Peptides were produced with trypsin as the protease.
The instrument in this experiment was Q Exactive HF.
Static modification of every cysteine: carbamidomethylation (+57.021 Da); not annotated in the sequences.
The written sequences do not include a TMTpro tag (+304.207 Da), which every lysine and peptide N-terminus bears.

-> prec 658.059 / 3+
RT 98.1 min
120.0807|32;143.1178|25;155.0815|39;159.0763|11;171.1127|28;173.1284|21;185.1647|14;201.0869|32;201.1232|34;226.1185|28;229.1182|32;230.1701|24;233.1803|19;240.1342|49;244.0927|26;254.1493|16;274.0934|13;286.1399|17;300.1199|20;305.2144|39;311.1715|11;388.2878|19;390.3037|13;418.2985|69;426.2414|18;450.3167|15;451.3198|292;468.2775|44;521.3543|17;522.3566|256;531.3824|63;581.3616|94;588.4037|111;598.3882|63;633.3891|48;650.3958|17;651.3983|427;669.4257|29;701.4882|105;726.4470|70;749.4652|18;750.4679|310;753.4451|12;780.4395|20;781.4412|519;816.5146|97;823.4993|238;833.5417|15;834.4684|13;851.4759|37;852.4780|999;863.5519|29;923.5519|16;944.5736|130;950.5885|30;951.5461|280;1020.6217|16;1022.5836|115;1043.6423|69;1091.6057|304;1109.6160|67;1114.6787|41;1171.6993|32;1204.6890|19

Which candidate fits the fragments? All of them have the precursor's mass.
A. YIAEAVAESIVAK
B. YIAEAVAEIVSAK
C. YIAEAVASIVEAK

C, peptide YIAEAVASIVEAK.

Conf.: 99%
What each peak is:
m/z 143.1178: internal AV-28
m/z 159.0763: internal AS
m/z 171.1127: internal AV
m/z 173.1284: internal SI-28
m/z 201.0869: internal AE
m/z 201.1232: internal SI
m/z 229.1182: internal VE
m/z 305.2144: whole tag
m/z 451.3198: y1
m/z 468.2775: b1
m/z 522.3566: y2
m/z 581.3616: b2
m/z 633.3891: y3-18
m/z 651.3983: y3
m/z 750.4679: y4
m/z 753.4451: a4
m/z 781.4412: b4
m/z 834.4684: b5-18
m/z 852.4780: b5
m/z 863.5519: y5
m/z 923.5519: a6
m/z 950.5885: y6
m/z 951.5461: b6
m/z 1022.5836: b7
m/z 1091.6057: b8-18
m/z 1109.6160: b8
m/z 1204.6890: b9-18